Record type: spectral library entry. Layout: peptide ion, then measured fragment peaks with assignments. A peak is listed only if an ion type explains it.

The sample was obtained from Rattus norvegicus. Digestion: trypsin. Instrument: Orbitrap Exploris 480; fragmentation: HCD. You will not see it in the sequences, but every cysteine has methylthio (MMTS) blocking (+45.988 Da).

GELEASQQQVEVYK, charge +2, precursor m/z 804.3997
(129.102, 14) "y1-H2O"
(130.086, 12) "y1-NH3"
(136.075, 7) "immonium Y"
(147.112, 31) "y1"
(159.076, 14) "a2"
(187.071, 61) "b2"
(215.137, 10) "internal-EL-CO"
(243.134, 42) "internal-EL"
(272.159, 12) "a3"
(300.156, 56) "b3"
(310.175, 53) "y2"
(314.171, 20) "internal-LEA"
(409.245, 24) "y3"
(411.186, 6) "b4-H2O"
(429.197, 25) "b4"
(500.230, 10) "b5"
(538.288, 39) "y4"
(637.354, 24) "y5"
(765.416, 25) "y6"
(876.436, 14) "y7-NH3"
(893.474, 42) "y7"
(1004.507, 18) "y8-NH3"
(1021.536, 31) "y8"
(1091.527, 12) "y9-NH3"
(1108.564, 100) "y9"
(1179.603, 94) "y10"
(1181.533, 7) "b11-H2O"
(1290.623, 9) "y11-H2O"
(1291.607, 6) "y11-NH3"
(1308.641, 41) "y11"
(1421.725, 6) "y12"
Probability correct: 0.99

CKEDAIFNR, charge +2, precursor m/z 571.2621
(120.081, 5) "immonium F"
(122.009, 8) "a1"
(175.119, 22) "y1"
(261.072, 18) "b2-NH3"
(278.099, 18) "b2"
(300.157, 4) "internal-DAI"
(316.113, 4) "internal-EDA"
(407.142, 10) "b3"
(436.230, 18) "y3"
(496.762, 19) "y8²⁺"
(522.167, 5) "b4"
(549.316, 16) "y4"
(562.255, 6) "precursor-H2O²⁺"
(562.742, 5) "precursor-NH3²⁺"
(620.351, 35) "y5"
(735.378, 49) "y6"
(846.409, 8) "y7-H2O"
(864.421, 100) "y7"
Probability correct: 0.99

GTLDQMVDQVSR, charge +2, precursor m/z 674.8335
(131.082, 12) "a2"
(141.066, 5) "b2-H2O"
(159.076, 22) "b2"
(175.119, 16) "y1"
(187.145, 6) "internal-TL-CO"
(201.124, 5) "internal-LD-CO"
(215.139, 4) "internal-TL"
(229.117, 12) "internal-LD"
(244.093, 17) "internal-DQ"
(254.150, 40) "b3-H2O"
(262.151, 29) "y2"
(357.177, 12) "internal-LDQ"
(361.220, 13) "y3"
(369.177, 8) "b4-H2O"
(387.187, 18) "b4"
(472.254, 4) "y4-NH3"
(472.736, 10) "y8-H2O²⁺"
(474.200, 4) "internal-DQMV"
(489.278, 30) "y4"
(497.237, 8) "b5-H2O"
(515.246, 7) "b5"
(587.286, 6) "y5-NH3"
(604.305, 84) "y5"
(628.279, 7) "b6-H2O"
(646.287, 12) "b6"
(703.372, 94) "y6"
(727.351, 4) "b7-H2O"
(834.414, 100) "y7"
(944.453, 5) "y8-H2O"
(945.448, 24) "y8-NH3"
(962.475, 48) "y8"
(1077.502, 83) "y9"
(1190.586, 13) "y10"
Probability correct: 0.99